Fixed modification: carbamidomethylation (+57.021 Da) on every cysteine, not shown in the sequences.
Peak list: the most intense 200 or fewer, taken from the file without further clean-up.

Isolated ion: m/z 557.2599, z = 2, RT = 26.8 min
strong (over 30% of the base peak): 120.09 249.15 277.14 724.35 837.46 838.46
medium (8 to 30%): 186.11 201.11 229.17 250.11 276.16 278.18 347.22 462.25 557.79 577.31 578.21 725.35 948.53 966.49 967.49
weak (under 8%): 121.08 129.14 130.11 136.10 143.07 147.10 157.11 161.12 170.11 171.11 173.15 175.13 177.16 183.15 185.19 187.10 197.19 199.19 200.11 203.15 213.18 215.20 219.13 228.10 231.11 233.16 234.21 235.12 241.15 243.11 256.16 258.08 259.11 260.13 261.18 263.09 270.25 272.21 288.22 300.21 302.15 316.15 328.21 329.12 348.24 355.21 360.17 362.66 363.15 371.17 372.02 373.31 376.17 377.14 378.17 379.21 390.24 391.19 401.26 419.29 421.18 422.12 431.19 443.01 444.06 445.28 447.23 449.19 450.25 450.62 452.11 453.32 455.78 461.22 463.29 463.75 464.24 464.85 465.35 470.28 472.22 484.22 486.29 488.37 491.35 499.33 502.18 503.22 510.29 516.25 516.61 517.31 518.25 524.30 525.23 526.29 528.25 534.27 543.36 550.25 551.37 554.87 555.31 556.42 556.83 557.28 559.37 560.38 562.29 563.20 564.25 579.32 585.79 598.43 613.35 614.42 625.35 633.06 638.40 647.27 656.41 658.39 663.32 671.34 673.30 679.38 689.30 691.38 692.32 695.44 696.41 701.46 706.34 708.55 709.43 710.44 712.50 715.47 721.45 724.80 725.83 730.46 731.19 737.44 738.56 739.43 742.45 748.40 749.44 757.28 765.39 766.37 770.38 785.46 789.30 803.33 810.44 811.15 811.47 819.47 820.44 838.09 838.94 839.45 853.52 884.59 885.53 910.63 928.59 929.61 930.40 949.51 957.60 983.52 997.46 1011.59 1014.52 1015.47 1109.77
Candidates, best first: {"FEIFDDAEK": "99%"}
Chemical formula: C51H72N10O18
Precursor error: +2.4 ppm
Explained intensity: 42%
Backbone bonds with an ion: 8 of 8
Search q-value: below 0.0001
Organism: Nitrosopumilus maritimus
Measured neutral mass: 1112.505 Da
Fragment annotation: 129.14 y1-H2O; 147.10 y1; 249.15 a2; 276.16 y2; 277.14 b2; 347.22 y3; 390.24 b3; 462.25 y4; 463.29 y4 M+1; 577.31 y5; 578.21 y5 M+1; 706.34 y6-H2O; 724.35 y6; 819.47 y7-H2O; 837.46 y7; 948.53 y8-H2O; 966.49 y8

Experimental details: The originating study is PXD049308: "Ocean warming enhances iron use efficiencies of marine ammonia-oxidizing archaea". Biological source: Nitrosopumilus maritimus SCM1. Experimental condition: strain: SCM1; material: whole cells; medium: trace metal clean medium with 1 mM ammonia. Proteins were digested with trypsin. Data acquired on Orbitrap Fusion. Fragment m/z values are accurate only to about 0.5.